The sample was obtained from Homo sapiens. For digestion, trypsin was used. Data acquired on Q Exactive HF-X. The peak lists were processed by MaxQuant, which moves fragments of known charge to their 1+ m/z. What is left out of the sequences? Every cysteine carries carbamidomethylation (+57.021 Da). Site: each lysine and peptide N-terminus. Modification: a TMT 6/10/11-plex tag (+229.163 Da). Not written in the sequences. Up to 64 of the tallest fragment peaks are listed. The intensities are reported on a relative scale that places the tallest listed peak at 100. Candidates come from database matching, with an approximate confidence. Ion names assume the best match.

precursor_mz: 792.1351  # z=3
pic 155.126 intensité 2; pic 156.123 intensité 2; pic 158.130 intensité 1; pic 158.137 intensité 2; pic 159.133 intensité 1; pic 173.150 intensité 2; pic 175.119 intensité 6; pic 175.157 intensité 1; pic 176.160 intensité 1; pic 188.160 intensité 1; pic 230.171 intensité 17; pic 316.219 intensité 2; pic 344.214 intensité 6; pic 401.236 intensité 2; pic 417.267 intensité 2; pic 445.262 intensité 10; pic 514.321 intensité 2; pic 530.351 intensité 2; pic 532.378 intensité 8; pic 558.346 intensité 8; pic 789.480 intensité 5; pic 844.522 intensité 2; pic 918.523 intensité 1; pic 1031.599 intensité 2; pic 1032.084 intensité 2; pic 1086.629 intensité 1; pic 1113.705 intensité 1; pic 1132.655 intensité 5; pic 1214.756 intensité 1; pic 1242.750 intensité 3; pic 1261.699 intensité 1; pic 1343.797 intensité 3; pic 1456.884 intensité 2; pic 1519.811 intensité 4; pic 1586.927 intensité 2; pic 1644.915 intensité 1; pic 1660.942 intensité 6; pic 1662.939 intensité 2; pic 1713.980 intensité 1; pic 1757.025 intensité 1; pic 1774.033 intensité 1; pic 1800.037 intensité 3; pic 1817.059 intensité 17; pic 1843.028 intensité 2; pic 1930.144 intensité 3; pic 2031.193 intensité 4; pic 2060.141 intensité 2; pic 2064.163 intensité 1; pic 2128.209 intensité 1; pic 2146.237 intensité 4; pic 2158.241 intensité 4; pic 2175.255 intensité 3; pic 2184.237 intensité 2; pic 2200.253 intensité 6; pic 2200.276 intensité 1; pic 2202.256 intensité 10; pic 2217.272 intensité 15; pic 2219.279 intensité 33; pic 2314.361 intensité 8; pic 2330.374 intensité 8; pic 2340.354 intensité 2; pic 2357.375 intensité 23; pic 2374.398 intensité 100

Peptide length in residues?
Number of residues: 14.

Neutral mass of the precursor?
A neutral mass of 2373.383 Da follows from (m/z − 1.00728) × 3.

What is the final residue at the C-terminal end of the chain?
Arginine, R.

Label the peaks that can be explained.
175.12 = y1+, 532.38 = y2+, 789.48 = y4+, 918.52 = y5+, 1031.60 = y6+, 1132.66 = y7+, 1261.70 = y8+, 1817.06 = y11+, 1930.14 = y12+, 2031.19 = y13+, 344.21 = b1+, 445.26 = b2+, 558.35 = b3+, 1113.71 = b6+, 1242.75 = b7+, 1343.80 = b8+, 1456.88 = b9+, 1713.98 = b11+, 1843.03 = b12+, 2200.28 = b13+, 1800.04 = y11-NH3+, 316.22 = a1+, 417.27 = a2+, 530.35 = a3+, 1214.76 = a7+, 2374.40 = precursor+, 230.17 = whole tag

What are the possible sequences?
NTLPTKETIEQEKR
Assignment confidence: 0.99

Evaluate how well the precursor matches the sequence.
Since the calculated m/z is 792.1351, the error works out to -0.1 ppm.

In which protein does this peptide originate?
Thymosin beta-10 (TMSB10, P63313), residues 27 to 40.

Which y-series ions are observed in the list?
y1, y2, y4, y5, y6, y7, y8, y11, y12 and y13.

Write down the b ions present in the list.
b1, b2, b3, b6, b7, b8, b9, b11, b12 and b13.